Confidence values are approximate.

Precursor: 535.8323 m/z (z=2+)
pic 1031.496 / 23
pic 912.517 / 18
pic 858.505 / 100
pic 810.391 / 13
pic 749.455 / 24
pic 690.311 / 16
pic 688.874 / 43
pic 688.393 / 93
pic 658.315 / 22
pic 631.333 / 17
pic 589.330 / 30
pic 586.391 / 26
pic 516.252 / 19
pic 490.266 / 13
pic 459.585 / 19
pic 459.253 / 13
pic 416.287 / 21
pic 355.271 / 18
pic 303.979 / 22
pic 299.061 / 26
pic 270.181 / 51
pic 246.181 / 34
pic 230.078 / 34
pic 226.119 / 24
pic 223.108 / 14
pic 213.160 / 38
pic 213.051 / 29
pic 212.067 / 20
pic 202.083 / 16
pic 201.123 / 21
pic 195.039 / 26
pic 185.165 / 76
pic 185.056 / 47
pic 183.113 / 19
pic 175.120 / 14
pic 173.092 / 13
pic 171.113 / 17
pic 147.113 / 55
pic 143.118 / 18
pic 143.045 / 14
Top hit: VLGIVVQNTK (0.99)
PTMs: none
Theoretical neutral mass: 1069.6495 Da
Error: +0.5 ppm
Explained intensity: 39%
Precursor neutral mass: 1069.650 Da
Marked peaks: 147.113 y1, 185.165 a2, 213.160 b2, 270.181 b3, 490.266 y4, 589.330 y5, 688.393 y6, 858.505 y8
Likely also present: DNPQTHYYAVAVVK/3 at m/z 535.61, with 230.078 b2, 246.181 y2, 416.287 y4, 586.391 y6, 749.455 y7, 912.517 y8

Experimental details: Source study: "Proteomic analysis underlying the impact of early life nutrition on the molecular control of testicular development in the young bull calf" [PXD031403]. organism=Bos taurus. The sample: material: testes parenchyma. Digest: trypsin. Fragmentation was carried out by HCD, with Q Exactive as the instrument.